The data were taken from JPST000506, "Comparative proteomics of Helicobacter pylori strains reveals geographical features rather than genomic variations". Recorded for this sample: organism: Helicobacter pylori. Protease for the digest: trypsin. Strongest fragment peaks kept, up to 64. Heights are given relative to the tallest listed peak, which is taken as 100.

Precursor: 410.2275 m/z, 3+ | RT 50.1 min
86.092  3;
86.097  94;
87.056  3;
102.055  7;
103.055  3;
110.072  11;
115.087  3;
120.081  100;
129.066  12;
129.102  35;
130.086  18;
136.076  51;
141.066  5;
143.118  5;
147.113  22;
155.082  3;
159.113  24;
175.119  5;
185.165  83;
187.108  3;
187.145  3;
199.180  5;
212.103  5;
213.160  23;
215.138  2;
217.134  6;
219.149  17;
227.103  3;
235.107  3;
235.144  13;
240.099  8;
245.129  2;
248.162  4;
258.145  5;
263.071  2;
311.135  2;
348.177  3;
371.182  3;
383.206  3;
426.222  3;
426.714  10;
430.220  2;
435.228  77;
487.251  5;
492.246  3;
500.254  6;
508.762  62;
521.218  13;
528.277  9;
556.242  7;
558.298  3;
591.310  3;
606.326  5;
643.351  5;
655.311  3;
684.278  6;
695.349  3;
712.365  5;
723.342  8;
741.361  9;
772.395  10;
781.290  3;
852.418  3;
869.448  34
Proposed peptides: {"LVFPERPNEK": "almost certain, 99%"}
Modified residues: none; Chemical formula: C56H89N15O16; Theoretical neutral mass: 1227.6612 Da; Backbone bonds with an ion: 7 of 9
Ions assigned:
147.113: y1
487.251: y4
643.351: y5
772.395: y6
869.448: y7
435.228: y7^2
508.762: y8^2
558.298: y9^2
213.160: b2
129.102: y1-18
130.086: y1-17
258.145: y2-18
852.418: y7-17
426.222: y7-18^2
426.714: y7-17^2
500.254: y8-17^2
185.165: a2
212.103: int(PN)
217.134: int(FP-28)
227.103: int(PE)
245.129: int(FP)
383.206: int(PER)
723.342: int(PERPNE)
86.097: imm. L/I
87.056: imm. N
102.055: imm. E
120.081: imm. F